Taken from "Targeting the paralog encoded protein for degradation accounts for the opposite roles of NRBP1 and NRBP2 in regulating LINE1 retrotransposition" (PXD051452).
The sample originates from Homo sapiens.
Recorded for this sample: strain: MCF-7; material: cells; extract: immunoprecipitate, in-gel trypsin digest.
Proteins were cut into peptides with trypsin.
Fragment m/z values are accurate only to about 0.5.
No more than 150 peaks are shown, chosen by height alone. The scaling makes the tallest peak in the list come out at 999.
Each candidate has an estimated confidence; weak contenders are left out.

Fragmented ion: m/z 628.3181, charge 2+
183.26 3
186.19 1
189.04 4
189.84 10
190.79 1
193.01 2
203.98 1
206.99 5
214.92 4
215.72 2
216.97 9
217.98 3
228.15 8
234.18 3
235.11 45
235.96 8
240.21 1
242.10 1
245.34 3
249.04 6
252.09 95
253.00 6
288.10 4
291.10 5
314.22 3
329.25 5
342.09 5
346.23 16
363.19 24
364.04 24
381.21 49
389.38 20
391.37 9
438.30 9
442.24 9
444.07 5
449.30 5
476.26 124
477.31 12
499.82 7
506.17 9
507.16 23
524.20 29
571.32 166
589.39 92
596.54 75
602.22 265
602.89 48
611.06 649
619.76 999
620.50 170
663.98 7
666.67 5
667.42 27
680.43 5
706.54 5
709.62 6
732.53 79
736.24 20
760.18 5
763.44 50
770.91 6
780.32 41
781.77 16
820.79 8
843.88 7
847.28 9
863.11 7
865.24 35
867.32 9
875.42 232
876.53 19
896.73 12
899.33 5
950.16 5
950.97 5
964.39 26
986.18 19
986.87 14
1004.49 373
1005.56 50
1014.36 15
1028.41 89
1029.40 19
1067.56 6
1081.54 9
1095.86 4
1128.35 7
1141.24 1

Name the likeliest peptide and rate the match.
NHEE(+14.02)E(+14.02)ISTLR (90%)

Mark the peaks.
619.76 precursor-H2O^2+
1004.49 y8
875.42 y7
571.32 y5-H2O or y9^2+
476.26 y4
252.09 b2
589.39 y5
732.53 y6
763.44 b6-NH3
1005.56 y8 iso1
381.21 b3
235.11 b2-NH3
780.32 b6
524.20 b4
667.42 b5
364.04 b3-NH3
363.19 b3-H2O
507.16 b4-NH3
876.53 y7 iso1
477.31 y4 iso1

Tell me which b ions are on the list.
b2, b3, b4, b5 and b6.

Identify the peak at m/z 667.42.
That peak, m/z 667.42, is b5: the first 5 residues (NHEEE), charge 1+.

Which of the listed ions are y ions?
y4, y5, y6, y7 and y8.

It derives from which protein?
Keratin, type I cytoskeletal 19 (KRT19, P08727), residues 217 to 226.